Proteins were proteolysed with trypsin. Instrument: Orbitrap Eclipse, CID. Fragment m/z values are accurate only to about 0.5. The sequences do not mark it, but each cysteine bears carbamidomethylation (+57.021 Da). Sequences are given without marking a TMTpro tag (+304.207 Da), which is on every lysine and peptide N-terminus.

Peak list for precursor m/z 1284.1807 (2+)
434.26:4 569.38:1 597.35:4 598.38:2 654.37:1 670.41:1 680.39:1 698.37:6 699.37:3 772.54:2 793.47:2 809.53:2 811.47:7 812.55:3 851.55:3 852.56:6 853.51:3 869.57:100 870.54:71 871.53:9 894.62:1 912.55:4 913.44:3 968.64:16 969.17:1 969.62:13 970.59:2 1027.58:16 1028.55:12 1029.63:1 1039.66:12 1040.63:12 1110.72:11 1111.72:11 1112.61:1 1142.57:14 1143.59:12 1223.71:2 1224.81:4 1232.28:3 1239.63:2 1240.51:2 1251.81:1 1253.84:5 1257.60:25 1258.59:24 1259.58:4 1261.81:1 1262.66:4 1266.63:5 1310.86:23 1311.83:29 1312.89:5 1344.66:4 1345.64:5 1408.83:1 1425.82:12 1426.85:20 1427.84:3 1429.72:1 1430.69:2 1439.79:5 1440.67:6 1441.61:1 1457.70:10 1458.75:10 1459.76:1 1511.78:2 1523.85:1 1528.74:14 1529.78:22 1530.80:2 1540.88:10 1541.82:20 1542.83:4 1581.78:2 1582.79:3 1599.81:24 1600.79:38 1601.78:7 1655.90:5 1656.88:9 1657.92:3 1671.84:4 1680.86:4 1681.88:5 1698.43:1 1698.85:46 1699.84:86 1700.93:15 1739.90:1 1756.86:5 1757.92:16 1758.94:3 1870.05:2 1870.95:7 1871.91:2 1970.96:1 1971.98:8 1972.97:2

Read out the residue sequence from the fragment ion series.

The precursor, m/z 1284.1807 with charge state 2+, has neutral mass 2566.347 Da.

With water plus a proton (19.018) as the starting point, the y ladder from the C-terminus reads:
y? 772.54: +753.52 = an unresolved gap
y? 869.57: +97.03 = P
y? 968.64: +99.07 = V
y? 1039.66: +71.02 = A
y? 1110.72: +71.06 = A
y? 1223.71: +112.99 = L/I
y? 1310.86: +87.15 = S
y? 1425.82: +114.96 = D
y? 1540.88: +115.06 = D
y? 1655.90: +115.02 = D
y? 1756.86: +100.96 = T
y? 1870.05: +113.19 = L/I
Final y -> MH+: 697.30 = an unresolved gap

From a start of one proton (1.007), the b ions read from the N-terminal end:
b1 434.26: +433.25 = E with the terminal +304.21
b2 597.35: +163.09 = Y
b3 698.37: +101.02 = T
b4 811.47: +113.10 = L/I
b5 912.55: +101.08 = T
b6 1027.58: +115.03 = D
b7 1142.57: +114.99 = D
b8 1257.60: +115.03 = D
b9 1344.66: +87.06 = S
b10 1457.70: +113.04 = L/I
b11 1528.74: +71.04 = A
b12 1599.81: +71.07 = A
b13 1698.85: +99.04 = V

These singly charged ions give only part of the sequence: EYTLTDDDSLAAVP[753.52]. Leu and Ile weigh the same, so both are written L.

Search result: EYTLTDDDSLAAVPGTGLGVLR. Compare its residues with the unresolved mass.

GTGLGVLR accounts for the 753.52 gap (calc. 753.450).
Total: 2566.345 Da calculated, 2566.347 Da from the precursor.

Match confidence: 99%
Interpreted peaks: b1 434.26, a2 569.38, b2 597.35, b2 13C 598.38, a3 670.41, b3-H2O 680.39, b3 698.37, b3 13C 699.37, y8 772.54, b4-H2O 793.47, b4 811.47, b4 13C 812.55, y9-H2O 851.55, y9-NH3 852.56, y9-NH3 13C 853.51, y9 869.57, y9 13C 870.54, b5 912.55, y10 968.64, b6 1027.58, b6 13C 1028.55, y11 1039.66, y12 1110.72, b7 1142.57, b7 13C 1143.59, y13 1223.71, b8-H2O 1239.63, b8 1257.60, b8 13C 1258.59, y14 1310.86, b9 1344.66, y15 1425.82, b10-H2O 1439.79, b10-NH3 1440.67, b10-NH3 13C 1441.61, b10 1457.70, b10 13C 1458.75, b11-NH3 1511.78, b11 1528.74, y16 1540.88, b12-H2O 1581.78, b12-NH3 1582.79, b12 1599.81, y17 1655.90, b13-H2O 1680.86, b13-NH3 1681.88, b13 1698.85, y18 1756.86, y19 1870.05